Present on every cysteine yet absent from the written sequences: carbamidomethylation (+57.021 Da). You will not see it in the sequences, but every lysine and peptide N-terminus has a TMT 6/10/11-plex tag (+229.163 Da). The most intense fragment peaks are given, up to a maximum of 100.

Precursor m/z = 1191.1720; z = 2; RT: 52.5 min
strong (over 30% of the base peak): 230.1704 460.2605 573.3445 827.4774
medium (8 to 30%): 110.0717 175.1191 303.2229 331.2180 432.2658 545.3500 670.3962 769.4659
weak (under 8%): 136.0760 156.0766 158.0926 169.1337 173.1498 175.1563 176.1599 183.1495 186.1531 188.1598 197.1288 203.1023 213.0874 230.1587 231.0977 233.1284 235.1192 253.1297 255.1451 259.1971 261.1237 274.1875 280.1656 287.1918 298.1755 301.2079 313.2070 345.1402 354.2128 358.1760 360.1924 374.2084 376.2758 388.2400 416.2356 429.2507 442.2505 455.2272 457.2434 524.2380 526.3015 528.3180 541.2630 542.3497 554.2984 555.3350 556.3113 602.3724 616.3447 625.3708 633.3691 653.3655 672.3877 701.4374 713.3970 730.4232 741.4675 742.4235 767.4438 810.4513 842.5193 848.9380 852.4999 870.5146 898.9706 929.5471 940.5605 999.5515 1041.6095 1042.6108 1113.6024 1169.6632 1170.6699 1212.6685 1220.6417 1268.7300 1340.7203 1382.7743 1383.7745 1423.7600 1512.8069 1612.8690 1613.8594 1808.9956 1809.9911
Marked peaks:
m/z 175.1191: y1 +R
m/z 274.1875: y2 +V
m/z 633.3691: y5 +PYV
m/z 730.4232: y6 +P
m/z 827.4774: y7 +P
m/z 940.5605: y8 +I
m/z 1041.6095: y9 +T
m/z 1169.6632: y10 +Q
m/z 1268.7300: y11 +V
m/z 1382.7743: y12 +N
m/z 1612.8690: y14 +TE
m/z 1808.9956: y16 +PV
m/z 331.2180: b1 +T
m/z 460.2605: b2 +E
m/z 573.3445: b3 +L
m/z 670.3962: b4 +P
m/z 769.4659: b5 +V
m/z 870.5146: b6 +T
m/z 999.5515: b7 +E
m/z 1113.6024: b8 +N
m/z 1212.6685: b9 +V
m/z 1340.7203: b10 +Q
m/z 158.0926: y1-NH3
m/z 616.3447: y5-NH3
m/z 713.3970: y6-NH3
m/z 810.4513: y7-NH3
m/z 442.2505: b2-H2O
m/z 555.3350: b3-H2O
m/z 852.4999: b6-H2O
m/z 1423.7600: b11-H2O
m/z 303.2229: a1
m/z 432.2658: a2
m/z 545.3500: a3
m/z 741.4675: a5
m/z 842.5193: a6
m/z 169.1337: int(PV-CO)
m/z 197.1288: int(PV)
m/z 203.1023: int(TE-CO)
m/z 213.0874: int(TE-H2O)
m/z 231.0977: int(TE)
m/z 233.1284: int(PY-CO)
m/z 261.1237: int(PY)
m/z 280.1656: int(PVT-H2O)
m/z 298.1755: int(PVT)
m/z 345.1402: int(TEN)
m/z 358.1760: int(PPY)
m/z 360.1924: int(PYV)
m/z 455.2272: int(PPPY)
m/z 457.2434: int(PPYV)
m/z 541.2630: int(PVTEN)
m/z 554.2984: int(PPPYV)
m/z 556.3113: int(PPYVV)
m/z 653.3655: int(PPPYVV)
m/z 136.0760: Imm-Y
m/z 230.1704: cleaved tag
m/z 1170.6699: y10 13C
m/z 1809.9911: y16 13C
ID: TELPVTENVQTIPPPYVVR (99%)
Mods: only the fixed ones | Formula: C106[13C]4H178N25[15N]O32 | Mass error: +3.8 ppm | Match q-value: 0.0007 | Source protein: BRISC and BRCA1-A complex member 1 (Babam1, Q3UI43) | Precursor neutral mass: 2380.329 Da | Order not shown by the fragments: P15-V17

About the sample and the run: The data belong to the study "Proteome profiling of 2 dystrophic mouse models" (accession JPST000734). This one is from Mus musculus. The sample: strain: C57BL/6 background; material: tibialis anterior muscle; health: mixed: healthy and Duchenne muscular dystrophy models; time: 80 weeks of age; multiplexed genotypes: wild type, mdx, mdx52 (3 mice each); fraction: IEF fraction 47. The proteins underwent trypsin digestion. Run on Q Exactive, fragmented with HCD.